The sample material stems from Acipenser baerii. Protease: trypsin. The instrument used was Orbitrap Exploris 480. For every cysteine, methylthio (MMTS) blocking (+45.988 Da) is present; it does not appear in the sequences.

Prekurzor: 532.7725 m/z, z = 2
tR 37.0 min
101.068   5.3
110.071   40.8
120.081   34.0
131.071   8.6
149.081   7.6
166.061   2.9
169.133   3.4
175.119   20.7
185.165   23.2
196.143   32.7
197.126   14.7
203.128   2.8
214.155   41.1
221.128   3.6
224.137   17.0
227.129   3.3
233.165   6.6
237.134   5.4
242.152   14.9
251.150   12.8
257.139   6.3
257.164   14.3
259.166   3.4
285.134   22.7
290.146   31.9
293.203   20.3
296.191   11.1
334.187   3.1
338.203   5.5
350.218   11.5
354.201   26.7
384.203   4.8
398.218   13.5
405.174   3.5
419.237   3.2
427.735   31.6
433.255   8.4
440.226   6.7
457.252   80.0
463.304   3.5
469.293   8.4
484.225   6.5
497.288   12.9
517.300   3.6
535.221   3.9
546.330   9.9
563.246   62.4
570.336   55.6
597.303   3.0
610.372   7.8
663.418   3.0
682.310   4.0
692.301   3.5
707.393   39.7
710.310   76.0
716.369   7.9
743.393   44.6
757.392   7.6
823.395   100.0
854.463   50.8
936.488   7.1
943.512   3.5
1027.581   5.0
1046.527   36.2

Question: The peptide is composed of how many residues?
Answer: The peptide is 9 residues long.

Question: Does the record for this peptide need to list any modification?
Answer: No, none.

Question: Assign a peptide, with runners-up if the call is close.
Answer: {"QILFSADDR": 0.99}

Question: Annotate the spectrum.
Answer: 120.08: imm(F), 175.12: y1, 214.16: a2, 224.14: b2-H2O, 242.15: b2, 290.15: y2, 338.20: b3-NH3, 405.17: y3, 563.25: y5, 692.30: y6-H2O, 710.31: y6, 757.39: b7-H2O, 823.40: y7, 936.49: y8

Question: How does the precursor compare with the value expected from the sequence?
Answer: The m/z should be 532.7722 in theory, so the error is +0.6 ppm.

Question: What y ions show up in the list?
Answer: y1, y2, y3, y5, y6, y7 and y8.

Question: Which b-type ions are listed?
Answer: b2.